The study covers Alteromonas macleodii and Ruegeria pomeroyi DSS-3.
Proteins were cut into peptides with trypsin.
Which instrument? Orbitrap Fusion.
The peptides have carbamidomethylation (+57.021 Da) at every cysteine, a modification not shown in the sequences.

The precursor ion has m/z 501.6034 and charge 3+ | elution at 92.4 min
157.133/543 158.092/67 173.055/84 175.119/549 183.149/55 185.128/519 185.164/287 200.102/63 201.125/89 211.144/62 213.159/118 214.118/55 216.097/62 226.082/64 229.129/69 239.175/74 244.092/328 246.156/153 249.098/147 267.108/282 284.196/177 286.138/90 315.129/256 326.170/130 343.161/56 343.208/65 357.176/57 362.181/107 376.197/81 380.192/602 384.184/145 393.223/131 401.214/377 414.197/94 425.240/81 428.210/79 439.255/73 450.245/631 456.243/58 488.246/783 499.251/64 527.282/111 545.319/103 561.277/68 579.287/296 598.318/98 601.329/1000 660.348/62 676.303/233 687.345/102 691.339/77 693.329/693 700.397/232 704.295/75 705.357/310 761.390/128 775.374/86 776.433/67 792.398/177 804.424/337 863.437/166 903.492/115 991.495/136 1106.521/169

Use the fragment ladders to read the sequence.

The precursor, m/z 501.6034 with charge state 3+, has neutral mass 1501.788 Da.

y ladder (C-terminus first), start = water + proton (19.018):
y1 175.119: +156.101 = R
y2 246.156: +71.037 = A
y3 393.223: +147.067 = F
y4 450.245: +57.022 = G
y5 579.287: +129.042 = E
y6 693.329: +114.042 = N
y7 792.398: +99.069 = V
y8 863.437: +71.039 = A
y ion 991.495: +128.058 = a gap that may be Q, or A + G (this step gives no order)
y ion 1106.521: +115.026 = D
From the last y ion to the whole peptide (MH+): 396.27 = unidentified residues

b series | from N-terminus | start H+ (1.007):
b2 185.128: +184.121 = a gap that may be A + L/I (this step gives no order)
b3 284.196: +99.068 = V

Given the precursor mass, the b ion at 284.196 and the y ion at 1106.521 break bonds that are 113.09 apart: L/I

Combined: [184.121]VLD[128.058]AVNEGFAR. These steps give only the mass of each gap. L is written for L/I.

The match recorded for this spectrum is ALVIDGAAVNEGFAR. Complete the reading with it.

AL accounts for the 184.121 gap (calc. 184.121).
GA accounts for the 128.058 gap (calc. 128.059).
Total: 1501.789 Da calculated, 1501.788 Da from the precursor.

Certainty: confident, 99%
Ions assigned:
a2: 157.133
y1-NH3: 158.092
y1: 175.119
b2: 185.128
int. GAA: 200.102
y2-NH3: 229.129
int. DGA: 244.092
y2: 246.156
b3: 284.196
int. IDG: 286.138
int. DGAA: 315.129
int. VNE: 343.161
int. IDGA: 357.176
y3-NH3: 376.197
y3: 393.223
int. AVNE: 414.197
y4: 450.245
y5-H2O: 561.277
y5: 579.287
y6-NH3: 676.303
y6: 693.329
y7-NH3: 775.374
y7: 792.398
y8: 863.437
y10: 991.495
y11: 1106.521
Likely co-fragmented peptide: EHLPIDVVISPER [z=3] - b2 267.108, b3 380.192, y3 401.214, y4 488.246, y5 601.329, y6 700.397, b6 705.357, b7 804.424, b8 903.492